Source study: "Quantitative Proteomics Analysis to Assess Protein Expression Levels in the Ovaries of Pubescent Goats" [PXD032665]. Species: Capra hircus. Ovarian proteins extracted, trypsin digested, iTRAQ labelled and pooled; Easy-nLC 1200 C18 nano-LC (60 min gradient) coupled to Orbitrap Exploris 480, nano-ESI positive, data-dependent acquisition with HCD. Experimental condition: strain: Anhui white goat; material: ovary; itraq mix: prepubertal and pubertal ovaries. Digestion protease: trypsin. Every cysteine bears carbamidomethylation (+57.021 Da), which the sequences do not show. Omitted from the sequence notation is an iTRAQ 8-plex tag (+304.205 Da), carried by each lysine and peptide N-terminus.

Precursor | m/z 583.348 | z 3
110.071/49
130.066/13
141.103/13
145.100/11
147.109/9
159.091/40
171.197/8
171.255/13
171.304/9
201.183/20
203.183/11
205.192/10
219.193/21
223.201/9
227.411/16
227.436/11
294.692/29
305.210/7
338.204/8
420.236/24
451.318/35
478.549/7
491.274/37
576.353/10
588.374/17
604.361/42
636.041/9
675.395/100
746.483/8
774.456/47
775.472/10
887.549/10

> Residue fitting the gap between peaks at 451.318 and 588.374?
The gap comes to 137.056. The residue that fits is histidine (H), residue mass 137.059.

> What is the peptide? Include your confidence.
DALAVIWSHK (0.99)

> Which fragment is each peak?
- b4, 675.40
- imm. H, 110.07
- b5, 774.46
- b3, 604.36
- imm. W, 159.09
- b2, 491.27
- y1, 451.32
- y2^2, 294.69
- b1, 420.24
- y2, 588.37
- b6, 887.55
- y3^2, 338.20
- tag ion, 305.21

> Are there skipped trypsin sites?
No missed sites.

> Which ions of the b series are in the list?
b1, b2, b3, b4, b5 and b6.

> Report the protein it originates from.
Manganese-dependent ADP-ribose/CDP-alcohol diphosphatase (A0A8C2SJA4), residues 260 to 269; it is shared, with other genes numbering 2.

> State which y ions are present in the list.
y1, y2 and y3.